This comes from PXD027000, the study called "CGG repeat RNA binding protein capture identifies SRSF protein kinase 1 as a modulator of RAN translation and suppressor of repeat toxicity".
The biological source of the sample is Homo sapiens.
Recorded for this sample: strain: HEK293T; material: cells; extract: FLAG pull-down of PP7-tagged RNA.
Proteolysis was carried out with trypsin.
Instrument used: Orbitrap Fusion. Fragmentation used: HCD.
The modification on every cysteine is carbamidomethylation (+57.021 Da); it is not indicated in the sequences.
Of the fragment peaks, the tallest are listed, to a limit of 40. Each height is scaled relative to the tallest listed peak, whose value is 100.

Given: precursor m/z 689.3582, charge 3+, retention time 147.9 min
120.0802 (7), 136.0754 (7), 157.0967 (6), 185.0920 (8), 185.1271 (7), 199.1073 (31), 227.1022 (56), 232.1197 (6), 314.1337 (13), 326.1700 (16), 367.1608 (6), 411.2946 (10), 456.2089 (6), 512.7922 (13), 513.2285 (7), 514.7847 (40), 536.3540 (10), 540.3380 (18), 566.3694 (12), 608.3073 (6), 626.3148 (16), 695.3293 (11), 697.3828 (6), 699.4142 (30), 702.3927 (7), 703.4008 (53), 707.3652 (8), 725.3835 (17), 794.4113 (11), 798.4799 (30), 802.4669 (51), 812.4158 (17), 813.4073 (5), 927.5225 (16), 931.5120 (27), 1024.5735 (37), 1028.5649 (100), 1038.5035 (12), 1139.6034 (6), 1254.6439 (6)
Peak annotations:
1028.56	y8
227.10	int. PE
703.40	y5
802.47	y6
514.78	y8²⁺
199.11	int. PT
931.51	y7
540.34	y4
725.38	b7
812.42	b8
626.31	b6
326.17	int. PEV
314.13	int. SPE
1038.50	b10
794.41	b8-H2O
411.29	y3
185.09	int. SP
707.37	b7-H2O
185.13	y1
136.08	immonium Y
513.23	b5
697.38	a7
1139.60	y9-H2O
456.21	int. PTEQ
157.10	int. SP-CO
367.16	b4-H2O
608.31	b6-H2O
Ranking:
* GPTEQLVSPEPEVYEILR(+10) (prob. 0.99)
Mods: a heavy SILAC label on R18 | Formula: C86[13C]6H146N18[15N]4O31 | Monoisotopic mass: 2065.0607 Da | Explained intensity: 75% | Backbone bonds with an ion: 11 of 17 | Organism: Homo sapiens | Neutral mass: 2065.053 Da